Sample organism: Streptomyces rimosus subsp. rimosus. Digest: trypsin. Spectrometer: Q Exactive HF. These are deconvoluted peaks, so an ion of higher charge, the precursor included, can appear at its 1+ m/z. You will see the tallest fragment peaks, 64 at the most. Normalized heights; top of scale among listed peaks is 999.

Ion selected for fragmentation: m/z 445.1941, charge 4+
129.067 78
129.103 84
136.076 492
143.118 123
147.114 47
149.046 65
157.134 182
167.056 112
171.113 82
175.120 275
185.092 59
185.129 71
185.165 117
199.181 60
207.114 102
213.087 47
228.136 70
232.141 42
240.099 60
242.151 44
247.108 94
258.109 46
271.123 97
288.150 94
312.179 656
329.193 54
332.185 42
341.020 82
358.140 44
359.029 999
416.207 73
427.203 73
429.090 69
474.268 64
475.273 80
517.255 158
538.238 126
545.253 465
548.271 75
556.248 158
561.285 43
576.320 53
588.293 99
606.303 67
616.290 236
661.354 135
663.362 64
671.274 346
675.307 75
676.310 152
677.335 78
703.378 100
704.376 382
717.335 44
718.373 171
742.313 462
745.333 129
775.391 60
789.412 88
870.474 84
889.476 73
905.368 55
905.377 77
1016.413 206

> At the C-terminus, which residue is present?
That is arginine (R).

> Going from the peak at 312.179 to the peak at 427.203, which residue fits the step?
A residue mass of 115.027, that of aspartate (D), matches the observed gap of 115.024.

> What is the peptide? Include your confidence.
{"MRQEAEQYADEDHR": "99%"}

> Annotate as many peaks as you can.
Y immonium 136.08
y1 175.12
QE-18 internal 240.10
QE internal 258.11
b2-17 271.12
b2 288.15
y2 312.18
b3 416.21
y3 427.20
a4 517.26
y4-18 538.24
b4 545.25
y4 556.25
a5 588.29
b5 616.29
y5 671.27
a6 717.34
y6 742.31
b6 745.33
y7 905.38
y8-17 1016.41

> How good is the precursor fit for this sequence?
A theoretical m/z of 445.1944 puts the error at -0.7 ppm.

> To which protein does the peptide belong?
Chaperone protein DnaK (dnaK1, A0ABY3Z805), residues 486 to 499.